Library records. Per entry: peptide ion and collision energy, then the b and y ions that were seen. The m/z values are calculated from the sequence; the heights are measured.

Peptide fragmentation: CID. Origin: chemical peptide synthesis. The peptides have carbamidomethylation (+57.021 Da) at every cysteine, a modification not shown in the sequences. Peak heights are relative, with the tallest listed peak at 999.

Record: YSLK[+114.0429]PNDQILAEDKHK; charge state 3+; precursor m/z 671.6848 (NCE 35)
251.103	20	b2
284.172	40	y2
364.187	10	b3
412.267	30	y3
420.732	20	y7 2+
477.274	10	y8 2+
527.294	30	y4
530.757	10	b8 2+
541.304	20	y9 2+
587.299	40	b9 2+
606.325	290	b4
643.841	30	b10 2+
655.839	20	y11 2+
656.336	50	y5
703.377	10	b5
704.365	999	y12 2+
727.373	70	y6
743.880	20	b12 2+
801.394	40	b13 2+
817.420	30	b6
825.434	140	y13 2+
840.457	80	y7
865.441	40	b14 2+
881.976	200	y14 2+
925.492	130	y15 2+
932.447	20	b7
933.971	20	b15 2+
953.541	20	y8
1060.506	20	b8
1173.590	20	b9

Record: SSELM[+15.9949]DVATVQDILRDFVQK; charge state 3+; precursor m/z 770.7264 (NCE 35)
304.114	40	b3
417.198	60	b4
509.806	40	y8 2+
521.308	40	y4
564.233	30	b5
567.319	20	y9 2+
631.349	90	y10 2+
679.260	60	b6
680.883	100	y11 2+
731.407	310	y12 2+
778.329	10	b7
792.436	20	y6
816.459	220	y14 2+
849.366	20	b8
873.973	749	y15 2+
895.435	10	b16 2+
905.520	20	y7
947.491	999	y16 2+
950.414	40	b9
1004.033	729	y17 2+
1018.604	40	y8
1049.482	10	b10
1068.554	340	y18 2+
1112.070	10	y19 2+

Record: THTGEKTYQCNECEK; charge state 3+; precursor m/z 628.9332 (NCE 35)
239.114	190	b2
340.162	40	b3
436.186	30	y3
484.184	10	y7 2+
565.229	20	y4
603.764	80	b10 2+
654.321	10	b6
679.272	20	y5
680.287	50	y10 2+
725.307	20	b12 2+
744.808	20	y11 2+
773.319	430	y12 2+
823.843	999	y13 2+
839.302	60	y6
869.843	60	b14 2+
967.361	20	y7
1130.424	10	y8
1231.472	20	y9

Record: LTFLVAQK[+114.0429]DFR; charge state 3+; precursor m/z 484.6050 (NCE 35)
215.139	70	b2
322.187	60	y2
340.180	20	y4 2+
404.209	10	y5 2+
437.214	20	y3
439.728	70	y6 2+
475.292	20	b4
489.262	10	y7 2+
545.804	50	y8 2+
565.814	20	b9 2+
574.360	20	b5
619.338	999	y9 2+
669.862	130	y10 2+
679.352	20	y4
878.448	10	y6

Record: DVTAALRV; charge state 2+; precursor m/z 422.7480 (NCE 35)
215.103	338	b2
274.187	108	y2
316.150	364	b3
364.208	500	b7 2+
387.271	297	y3
458.225	432	b5
529.346	230	y5
571.309	81	b6
630.393	999	y6
727.410	338	b7

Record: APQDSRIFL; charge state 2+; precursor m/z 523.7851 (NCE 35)
169.097	30	b2
279.170	140	y2
297.156	10	b3
328.162	10	b6 2+
384.704	50	b7 2+
392.254	10	y3
412.183	80	b4
439.740	100	y7 2+
458.238	539	b8 2+
488.267	999	y8 2+
548.355	30	y4
635.388	140	y5
655.316	60	b6
750.414	200	y6
768.400	210	b7
878.473	200	y7
915.468	60	b8

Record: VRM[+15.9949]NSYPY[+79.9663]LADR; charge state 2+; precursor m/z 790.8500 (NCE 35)
256.177	130	b2
290.146	110	y2
361.183	180	y3
384.179	30	b6 2+
403.212	70	b3
432.705	30	b7 2+
474.267	160	y4
489.210	100	y7 2+
517.255	160	b4
532.726	80	y8 2+
554.220	70	b8 2+
589.748	170	y9 2+
604.287	320	b5
610.762	90	b9 2+
646.281	120	b10 2+
663.265	90	y10 2+
703.794	450	b11 2+
717.297	220	y5
741.316	280	y11 2+
767.350	999	b6
814.349	909	y6
864.403	60	b7
977.413	420	y7
1064.445	220	y8
1107.433	100	b8
1178.488	120	y9
1220.517	120	b9
1291.554	80	b10
1325.523	140	y10
1406.581	410	b11

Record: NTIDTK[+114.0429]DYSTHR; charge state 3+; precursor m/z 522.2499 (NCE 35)
175.119	10	y1
216.098	60	b2
312.178	30	y2
329.182	20	b3
332.164	70	y5 2+
389.678	10	y6 2+
413.226	30	y3
444.209	20	b4
500.258	100	y4
510.746	539	y7 2+
561.270	90	y8 2+
618.784	500	y9 2+
663.321	40	y5
675.326	999	y10 2+
695.815	10	b11 2+
725.850	90	y11 2+
778.348	20	y6